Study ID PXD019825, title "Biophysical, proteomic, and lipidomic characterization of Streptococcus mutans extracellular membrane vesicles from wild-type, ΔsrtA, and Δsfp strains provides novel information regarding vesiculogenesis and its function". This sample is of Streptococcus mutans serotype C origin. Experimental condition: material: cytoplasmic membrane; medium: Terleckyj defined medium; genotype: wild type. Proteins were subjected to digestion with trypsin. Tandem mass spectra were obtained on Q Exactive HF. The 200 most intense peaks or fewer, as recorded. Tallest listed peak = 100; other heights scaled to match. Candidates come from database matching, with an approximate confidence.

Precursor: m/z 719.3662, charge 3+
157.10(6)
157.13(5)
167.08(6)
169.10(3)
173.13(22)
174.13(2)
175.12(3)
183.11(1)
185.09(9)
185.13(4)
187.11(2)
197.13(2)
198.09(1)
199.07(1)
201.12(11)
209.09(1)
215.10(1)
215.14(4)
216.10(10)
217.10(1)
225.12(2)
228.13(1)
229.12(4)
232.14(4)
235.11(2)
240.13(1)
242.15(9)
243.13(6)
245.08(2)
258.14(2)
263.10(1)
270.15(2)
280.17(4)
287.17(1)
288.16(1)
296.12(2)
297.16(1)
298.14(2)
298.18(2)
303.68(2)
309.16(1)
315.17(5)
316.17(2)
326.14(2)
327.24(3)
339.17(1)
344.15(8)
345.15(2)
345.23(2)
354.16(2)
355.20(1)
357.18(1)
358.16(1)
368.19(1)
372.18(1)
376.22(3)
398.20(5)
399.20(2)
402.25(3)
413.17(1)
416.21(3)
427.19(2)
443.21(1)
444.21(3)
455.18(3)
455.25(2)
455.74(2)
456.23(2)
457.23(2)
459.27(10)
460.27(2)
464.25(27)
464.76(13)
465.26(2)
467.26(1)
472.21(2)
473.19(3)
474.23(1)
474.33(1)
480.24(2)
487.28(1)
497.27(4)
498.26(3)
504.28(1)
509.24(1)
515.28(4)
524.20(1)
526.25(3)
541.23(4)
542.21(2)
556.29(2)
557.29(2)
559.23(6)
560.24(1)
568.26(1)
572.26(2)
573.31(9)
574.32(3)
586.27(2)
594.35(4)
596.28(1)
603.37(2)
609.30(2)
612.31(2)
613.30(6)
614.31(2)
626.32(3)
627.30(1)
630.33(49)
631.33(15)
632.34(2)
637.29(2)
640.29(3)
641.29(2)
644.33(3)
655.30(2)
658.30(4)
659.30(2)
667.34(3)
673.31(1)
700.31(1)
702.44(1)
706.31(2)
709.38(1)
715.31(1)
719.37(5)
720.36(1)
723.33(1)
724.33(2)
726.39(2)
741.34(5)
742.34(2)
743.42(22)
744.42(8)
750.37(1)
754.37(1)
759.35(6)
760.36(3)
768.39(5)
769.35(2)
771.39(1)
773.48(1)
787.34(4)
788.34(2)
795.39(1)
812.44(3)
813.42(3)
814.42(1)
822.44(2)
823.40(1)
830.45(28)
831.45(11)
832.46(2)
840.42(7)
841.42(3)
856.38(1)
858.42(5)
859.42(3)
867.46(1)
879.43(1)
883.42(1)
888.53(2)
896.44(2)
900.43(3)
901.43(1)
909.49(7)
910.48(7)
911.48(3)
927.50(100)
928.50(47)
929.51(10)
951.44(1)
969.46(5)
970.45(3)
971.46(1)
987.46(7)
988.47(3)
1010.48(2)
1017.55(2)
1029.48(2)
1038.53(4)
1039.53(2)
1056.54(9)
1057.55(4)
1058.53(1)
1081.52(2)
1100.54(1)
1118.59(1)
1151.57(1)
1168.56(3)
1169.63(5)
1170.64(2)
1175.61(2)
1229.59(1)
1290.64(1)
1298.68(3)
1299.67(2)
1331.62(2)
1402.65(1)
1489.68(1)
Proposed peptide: SISQVEDVELEPSLGNGGLGR
Probability correct: 99%
Modifications: none
Monoisotopic mass: 2155.0757 Da
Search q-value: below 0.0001
From protein: Alpha-1,4 glucan phosphorylase (glgP, A0AAX1K2T9)
Location: 88-108
Species: Streptococcus mutans
Measured neutral mass: 2155.077 Da
Order taken from the database: S1-I2
Explained peaks: 157.10 -> int. PS-CO, 167.08 -> int. PS-H2O, 173.13 -> a2, 174.13 -> a2 13C, 175.12 -> y1, 183.11 -> b2-H2O, 185.09 -> int. PS, 187.11 -> int. DV-CO, 198.09 -> int. SQ-H2O, 201.12 -> b2, 215.10 -> int. DV, 215.14 -> int. EL-CO, 216.10 -> int. SQ, 217.10 -> int. SQ 13C, 225.12 -> int. EL-H2O, 228.13 -> int. QV, 229.12 -> int. VE, 232.14 -> y2, 240.13 -> int. SLG-H2O, 243.13 -> int. EL, 245.08 -> int. ED, 258.14 -> int. SLG, 270.15 -> b3-H2O, 280.17 -> int. PSL-H2O, 288.16 -> b3, 297.16 -> int. SQV-H2O, 298.18 -> int. PSL, 315.17 -> int. SQV, 316.17 -> int. SQV 13C, 326.14 -> int. VED-H2O, 339.17 -> int. QVE-H2O, 344.15 -> int. VED, 345.15 -> int. VED 13C, 345.23 -> y3, 354.16 -> int. ELE-H2O, 355.20 -> int. PSLG, 357.18 -> int. QVE, 372.18 -> int. ELE, 398.20 -> b4-H2O, 402.25 -> y4, 416.21 -> b4, 443.21 -> int. VEDV, 444.21 -> int. SQVE, 455.25 -> y10-H2O^2+, 455.74 -> y10-NH3^2+, 457.23 -> int. DVEL, 459.27 -> y5, 460.27 -> y5 13C, 464.25 -> y10^2+, 464.76 -> y10^2+ 13C, 465.26 -> y10^2+ 13C2, 472.21 -> int. QVED, 473.19 -> int. EDVE, 497.27 -> b5-H2O, 515.28 -> b5, 556.29 -> y6-NH3, 573.31 -> y6, 574.32 -> y6 13C, 613.30 -> y7-NH3, 614.31 -> y7-NH3 13C, 626.32 -> b6-H2O, 627.30 -> b6-NH3, 630.33 -> y7, 631.33 -> y7 13C, 632.34 -> y7 13C2, 644.33 -> b6, 719.37 -> p^3+, 726.39 -> y8-NH3, 741.34 -> b7-H2O, 743.42 -> y8, 744.42 -> y8 13C, 759.35 -> b7, 760.36 -> b7 13C, 812.44 -> y9-H2O, 813.42 -> y9-NH3, 814.42 -> y9-NH3 13C, 830.45 -> y9, 831.45 -> y9 13C, 832.46 -> y9 13C2, 858.42 -> b8, 859.42 -> b8 13C, 909.49 -> y10-H2O, 910.48 -> y10-NH3, 911.48 -> y10-NH3 13C, 927.50 -> y10, 928.50 -> y10 13C, 929.51 -> y10 13C2, 969.46 -> b9-H2O, 970.45 -> b9-H2O 13C, 971.46 -> b9-H2O 13C2, 987.46 -> b9, 988.47 -> b9 13C, 1038.53 -> y11-H2O, 1039.53 -> y11-H2O 13C, 1056.54 -> y11, 1057.55 -> y11 13C, 1100.54 -> b10, 1169.63 -> y12, 1170.64 -> y12 13C, 1229.59 -> b11, 1298.68 -> y13, 1299.67 -> y13 13C
Probably mixed in: ALGLPAFSAYSANQTYQTQK/3 at m/z 720.36, with 185.13 -> b2, 242.15 -> b3, 376.22 -> y3, 504.28 -> y4, 667.34 -> y5, 768.39 -> y6, 896.44 -> y7, 1081.52 -> y9, 1168.56 -> y10, 1331.62 -> y11, 1402.65 -> y12